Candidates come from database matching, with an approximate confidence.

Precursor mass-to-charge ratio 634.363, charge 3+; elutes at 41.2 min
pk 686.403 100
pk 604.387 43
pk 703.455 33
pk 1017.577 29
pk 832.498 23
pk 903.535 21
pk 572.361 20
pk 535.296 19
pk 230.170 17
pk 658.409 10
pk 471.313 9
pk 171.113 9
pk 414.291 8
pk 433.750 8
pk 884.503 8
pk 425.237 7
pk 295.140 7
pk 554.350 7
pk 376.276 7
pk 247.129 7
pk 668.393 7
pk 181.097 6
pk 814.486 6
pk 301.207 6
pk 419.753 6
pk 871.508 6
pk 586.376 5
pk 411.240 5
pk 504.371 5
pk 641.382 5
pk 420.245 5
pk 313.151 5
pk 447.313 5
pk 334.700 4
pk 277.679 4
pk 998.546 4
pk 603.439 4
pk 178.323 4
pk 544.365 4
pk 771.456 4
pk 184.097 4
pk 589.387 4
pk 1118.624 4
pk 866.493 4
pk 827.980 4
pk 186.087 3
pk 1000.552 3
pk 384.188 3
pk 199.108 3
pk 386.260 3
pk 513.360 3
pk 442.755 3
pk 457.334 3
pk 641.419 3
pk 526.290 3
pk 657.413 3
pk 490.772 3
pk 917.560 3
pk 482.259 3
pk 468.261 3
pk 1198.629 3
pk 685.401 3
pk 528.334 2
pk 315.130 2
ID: (tmt)-ALGTNPTNAEVK(succ)K(tmt)
Reliability: 0.90
Mods: a TMT 6/10/11-plex tag on the N-terminus, succinylation on K12 and a TMT 6/10/11-plex tag on K13
Backbone bonds with an ion: 12 of 12
Source protein: Myosin light chain 1/3, skeletal muscle isoform (Myl1, P05977)
Position in protein: 75-87
Order taken from the database: none
Ion assignments:
  171.11 int LG
  181.10 int PT-H2O
  186.09 int NA
  199.11 int PT
  230.17 whole tag
  295.14 int TNP-H2O
  301.21 b1
  313.15 int TNP
  315.13 int NAE
  376.28 y1
  384.19 int PTNA
  414.29 b2
  471.31 b3
  544.37 a4
  554.35 b4-H2O
  572.36 b4
  586.38 y2-H2O
  604.39 y2
  658.41 a5
  668.39 b5-H2O
  686.40 b5
  703.46 y3
  814.49 y4-H2O
  832.50 y4
  866.49 b7-H2O
  884.50 b7
  903.54 y5
  998.55 b8
  1000.55 y6-NH3
  1017.58 y6
  1118.62 y7
  1198.63 b10

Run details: The sample was sourced from Mus musculus. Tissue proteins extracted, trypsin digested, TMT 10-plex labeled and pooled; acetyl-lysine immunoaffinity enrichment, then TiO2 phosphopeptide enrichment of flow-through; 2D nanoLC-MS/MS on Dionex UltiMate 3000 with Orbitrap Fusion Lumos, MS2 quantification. Experimental condition: strain: C57BL/6J; material: quadriceps muscle; extract: TiO2 phosphopeptide enrichment (acetyl-lysine flow-through); sex: female; mixed groups: young, aged, aged + Corylin, pooled reference. Proteins were cut into peptides with trypsin. Instrument for these spectra: Orbitrap Fusion Lumos.